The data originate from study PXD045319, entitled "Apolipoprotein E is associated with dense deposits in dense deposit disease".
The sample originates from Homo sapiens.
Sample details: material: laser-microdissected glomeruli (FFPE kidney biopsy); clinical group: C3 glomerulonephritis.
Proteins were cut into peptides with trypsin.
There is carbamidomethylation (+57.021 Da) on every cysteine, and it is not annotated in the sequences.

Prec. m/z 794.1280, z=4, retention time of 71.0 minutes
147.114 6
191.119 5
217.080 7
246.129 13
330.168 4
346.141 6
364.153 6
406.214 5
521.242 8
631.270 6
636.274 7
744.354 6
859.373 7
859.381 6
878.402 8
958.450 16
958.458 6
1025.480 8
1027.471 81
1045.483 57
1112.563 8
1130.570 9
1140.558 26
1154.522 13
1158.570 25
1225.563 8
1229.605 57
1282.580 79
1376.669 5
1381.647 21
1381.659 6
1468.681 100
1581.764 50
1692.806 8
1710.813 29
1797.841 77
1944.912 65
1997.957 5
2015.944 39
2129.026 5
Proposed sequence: CLGYHLDVSLAFSEISVGAEFNKDDCVK
Estimated probability: 0.99
PTMs: only the fixed ones
Molecular formula: C139H213N35O46S2
Calculated mass: 3172.4845 Da
Backbone bonds with an ion: 21 of 27
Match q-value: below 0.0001
From protein: Complement component C9 (C9, P02748)
Measured neutral mass: 3172.483 Da
Matched peaks:
mz,ion
147.114,y1
246.129,a2
330.168,int SEI
346.141,int FSE-H2O
364.153,int FSE
406.214,y3
521.242,y4
631.270,b5
636.274,y5
744.354,b6
859.373,b7
878.402,y7
958.450,b8
1025.480,y8
1027.471,b9-H2O
1045.483,b9
1130.570,a10
1140.558,b10-H2O
1154.522,y9
1158.570,b10
1225.563,y10
1229.605,b11
1282.580,y11
1376.669,b12
1381.647,y12
1468.681,y13
1581.764,y14
1692.806,y15-H2O
1710.813,y15
1797.841,y16
1944.912,y17
1997.957,y18-H2O
2015.944,y18
2129.026,y19